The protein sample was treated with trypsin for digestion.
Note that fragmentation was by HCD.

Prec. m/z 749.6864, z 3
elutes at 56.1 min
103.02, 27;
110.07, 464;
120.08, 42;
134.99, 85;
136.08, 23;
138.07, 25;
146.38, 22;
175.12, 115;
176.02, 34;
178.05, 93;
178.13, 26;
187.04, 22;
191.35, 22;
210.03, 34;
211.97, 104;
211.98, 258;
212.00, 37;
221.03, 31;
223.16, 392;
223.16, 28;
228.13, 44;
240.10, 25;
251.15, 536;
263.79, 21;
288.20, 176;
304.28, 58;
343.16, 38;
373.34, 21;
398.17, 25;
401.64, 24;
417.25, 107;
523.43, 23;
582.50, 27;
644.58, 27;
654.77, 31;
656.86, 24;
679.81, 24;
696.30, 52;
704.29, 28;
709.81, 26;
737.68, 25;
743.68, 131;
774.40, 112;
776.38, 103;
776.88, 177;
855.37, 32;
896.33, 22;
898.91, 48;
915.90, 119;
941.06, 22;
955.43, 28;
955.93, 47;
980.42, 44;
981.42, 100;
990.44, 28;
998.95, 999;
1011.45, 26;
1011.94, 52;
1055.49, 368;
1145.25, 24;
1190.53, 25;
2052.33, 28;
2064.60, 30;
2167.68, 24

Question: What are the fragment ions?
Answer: 175.12 is y1, 288.20 is y2, 417.25 is y3, 774.40 is y6, 776.38 is y12(2+), 955.43 is y15(2+), 998.95 is y16(2+), 1055.49 is y17(2+), 251.15 is b2, 696.30 is b6, 679.81 is b11(2+), 915.90 is b15(2+), 980.42 is b16(2+), 990.44 is y16-17(2+), 223.16 is a2, 743.68 is precursor-18(3+), 110.07 is Imm-H, 120.08 is Imm-F, 776.88 is y12(2+) isotope, 955.93 is y15(2+) isotope

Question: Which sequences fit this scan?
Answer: HLSNEDMFREVDEIDEIR
Conf.: very high, 99%
Alternative assignments: -